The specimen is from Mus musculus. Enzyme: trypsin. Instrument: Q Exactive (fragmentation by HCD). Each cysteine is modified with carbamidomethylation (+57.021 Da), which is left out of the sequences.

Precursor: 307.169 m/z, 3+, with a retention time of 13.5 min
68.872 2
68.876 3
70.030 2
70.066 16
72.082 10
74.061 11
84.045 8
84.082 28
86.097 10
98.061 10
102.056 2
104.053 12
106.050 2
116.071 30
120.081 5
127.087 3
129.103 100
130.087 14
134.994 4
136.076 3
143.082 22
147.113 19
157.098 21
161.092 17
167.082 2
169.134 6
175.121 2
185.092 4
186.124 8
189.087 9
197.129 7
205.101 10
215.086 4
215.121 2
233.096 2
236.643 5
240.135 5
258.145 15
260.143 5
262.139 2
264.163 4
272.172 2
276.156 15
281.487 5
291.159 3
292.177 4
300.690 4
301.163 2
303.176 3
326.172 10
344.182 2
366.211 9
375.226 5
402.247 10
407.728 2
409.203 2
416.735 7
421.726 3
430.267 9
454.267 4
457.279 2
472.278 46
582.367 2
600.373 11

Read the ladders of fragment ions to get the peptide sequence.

The 3+ precursor ion, m/z 307.169, has neutral mass 918.485 Da.

y ions read from the C-terminal end; the starting point is water plus a proton (19.018):
y1 147.113: +128.095 = K
y2 276.156: +129.043 = possibly E
y3 375.226: +99.070 = V
y4 472.278: +97.052 = P
y5 600.373: +128.095 = K
Intact peptide (MH+) less the final y ion: 319.12 = a gap that this step does not resolve

Reading, N- to C-terminus: (319.12 Da)KPV(129.043 Da)K (unresolved stretches are given as masses).

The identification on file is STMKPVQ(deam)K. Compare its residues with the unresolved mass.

319.12: STM, 319.120 by calculation
129.043: Q(deam), 129.043 by calculation
Whole peptide: calculated 918.484 Da, measured 918.485.

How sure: 99%
Peak labels: 147.113 y1 +K, 74.061 y1 2+, 276.156 y2 +Q(deam), 375.226 y3 +V, 472.278 y4 +P, 236.643 y4 2+, 600.373 y5 +K, 300.690 y5 2+, 366.211 y6 2+ +M, 416.735 y7 2+ +T, 189.087 b2 +ST, 129.103 y1-H2O, 130.087 y1-NH3, 258.145 y2-H2O, 454.267 y4-H2O, 292.177 y5-NH3 2+, 407.728 y7-H2O 2+, 161.092 a2, 301.163 prec-H2O 3+, 326.172 PVQ(deam) internal, 70.066 immonium P, 72.082 immonium V, 84.082 immonium K-NH3, 104.053 immonium M